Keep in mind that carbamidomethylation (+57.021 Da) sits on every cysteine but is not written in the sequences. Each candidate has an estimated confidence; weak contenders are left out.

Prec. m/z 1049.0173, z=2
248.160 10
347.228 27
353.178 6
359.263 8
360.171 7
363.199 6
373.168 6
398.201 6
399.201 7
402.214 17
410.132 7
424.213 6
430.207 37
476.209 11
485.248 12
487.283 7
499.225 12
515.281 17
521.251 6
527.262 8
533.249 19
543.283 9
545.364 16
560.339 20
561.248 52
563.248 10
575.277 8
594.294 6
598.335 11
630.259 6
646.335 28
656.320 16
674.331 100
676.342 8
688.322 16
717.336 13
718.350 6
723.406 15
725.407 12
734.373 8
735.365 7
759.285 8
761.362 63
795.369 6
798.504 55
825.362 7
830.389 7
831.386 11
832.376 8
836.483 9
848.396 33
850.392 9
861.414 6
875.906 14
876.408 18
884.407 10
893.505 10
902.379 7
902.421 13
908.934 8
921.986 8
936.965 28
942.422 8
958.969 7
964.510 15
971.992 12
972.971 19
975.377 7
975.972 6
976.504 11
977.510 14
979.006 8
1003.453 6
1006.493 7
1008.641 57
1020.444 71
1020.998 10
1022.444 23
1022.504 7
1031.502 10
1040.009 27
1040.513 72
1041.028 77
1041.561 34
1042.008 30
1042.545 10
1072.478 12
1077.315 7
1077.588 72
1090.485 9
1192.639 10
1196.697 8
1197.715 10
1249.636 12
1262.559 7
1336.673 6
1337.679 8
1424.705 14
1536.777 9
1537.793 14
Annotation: {"248.160": "y2 +TK", "347.228": "y3 +V", "560.339": "y5 +NV", "723.406": "y6 +Y", "836.483": "y7 +L", "893.505": "y8 +G", "1077.588": "y10 +PS", "1249.636": "y12 +GD", "1336.673": "y13 +S", "1536.777": "y15 +LS", "430.207": "b5", "561.248": "b6 +M", "674.331": "b7 +L", "761.362": "b8 +S", "848.396": "b9 +S", "1020.444": "b11 +GD", "656.320": "b7-H2O", "830.389": "b9-H2O", "402.214": "a5", "533.249": "a6", "646.335": "a7", "1040.009": "prec-H2O++", "1040.513": "prec-NH3++", "1337.679": "y13 iso1", "1537.793": "y15 iso1"}
Candidates, best first: {"GPAGFMLSSGDPSGLYNVVTK": "good", "PGAGFMLSSGDPSGLYNVVTK": "speculative"}
The order of two neighbouring residues is in doubt.
PTMs: none
Molecular formula: C93H145N23O30S
Theoretical neutral mass: 2096.0248 Da
Intensity explained: 45%
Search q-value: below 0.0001
Probably co-isolated: AVSGTVSDNAGMPLPGVSVLVK, charge 2, m/z 1049.56; its peaks: y3 359.263, b6 515.281, y5 545.364, b8 717.336, y8 798.504, b9 831.386, b10 902.421, y10 1008.641, b12 1090.485, y12 1196.697

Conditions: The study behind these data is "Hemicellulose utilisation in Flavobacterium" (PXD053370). Source species: Flavobacterium sp. F52. Recorded for this sample: strain: DSM2064 (UW101); material: whole cells; medium: minimal A medium with xyloglucan. enzyme=trypsin. Which instrument? Orbitrap Fusion.